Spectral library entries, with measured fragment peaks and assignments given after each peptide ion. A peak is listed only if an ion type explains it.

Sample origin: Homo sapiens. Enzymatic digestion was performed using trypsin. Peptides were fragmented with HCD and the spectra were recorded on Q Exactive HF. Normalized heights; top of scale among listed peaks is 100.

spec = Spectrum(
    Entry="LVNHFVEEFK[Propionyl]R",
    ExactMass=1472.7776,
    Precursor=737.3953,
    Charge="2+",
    peaks=[(110.072, 34.6, "immonium H"), (175.119, 58.8, "y1"), (185.166, 30.8, "a2"), (213.160, 20.7, "b2"), (359.240, 12.7, "y2"), (399.179, 12.2, "internal NHF"), (436.267, 26.1, "a4"), (464.263, 18.8, "b4"), (506.310, 13.4, "y3"), (574.303, 31.7, "y8++"), (583.340, 14.2, "a5"), (611.331, 14.4, "b5"), (622.810, 13.1, "y9-NH3++"), (623.311, 14.8, "y9-NH3++ isotope"), (631.327, 30.2, "y9++"), (635.352, 16.0, "y4"), (728.885, 29.8, "parent-NH3++"), (764.396, 51.3, "y5"), (863.466, 90.4, "y6"), (1010.536, 100.0, "y7"), (1147.590, 24.0, "y8"), (1261.638, 22.2, "y9")]
)
Probability: 90%

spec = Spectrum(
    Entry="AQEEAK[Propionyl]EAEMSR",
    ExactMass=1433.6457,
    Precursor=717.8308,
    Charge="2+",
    peaks=[(101.071, 5.4, "immonium Q"), (102.055, 5.3, "immonium E"), (157.109, 7.5, "y1-H2O"), (158.092, 10.1, "y1-NH3"), (172.108, 6.1, "a2"), (175.119, 64.6, "y1"), (183.077, 50.1, "b2-NH3"), (200.104, 88.1, "b2"), (241.082, 13.6, "internal EE-H2O"), (256.166, 5.7, "internal AK[Propionyl]"), (258.108, 5.4, "internal QE"), (259.092, 9.0, "internal EE"), (262.152, 20.7, "y2"), (312.120, 11.7, "b3-NH3"), (329.146, 24.4, "b3"), (330.130, 5.9, "internal EEA"), (357.177, 39.0, "b6++"), (385.209, 9.2, "internal EAK[Propionyl]"), (387.150, 5.5, "internal QEE"), (393.191, 27.7, "y3"), (440.176, 5.5, "b4-H2O"), (441.164, 9.2, "b4-NH3"), (453.725, 5.8, "y7++"), (458.188, 8.5, "b4"), (522.237, 22.8, "y4"), (529.226, 5.6, "b5"), (593.272, 53.6, "y5"), (673.309, 9.6, "y11-H2O++"), (704.302, 7.5, "y6-H2O"), (722.315, 74.9, "y6"), (906.437, 66.7, "y7"), (977.474, 71.7, "y8"), (1088.504, 4.9, "y9-H2O"), (1106.521, 50.0, "y9"), (1217.551, 14.2, "y10-H2O"), (1235.561, 100.0, "y10")]
)
Probability: 90%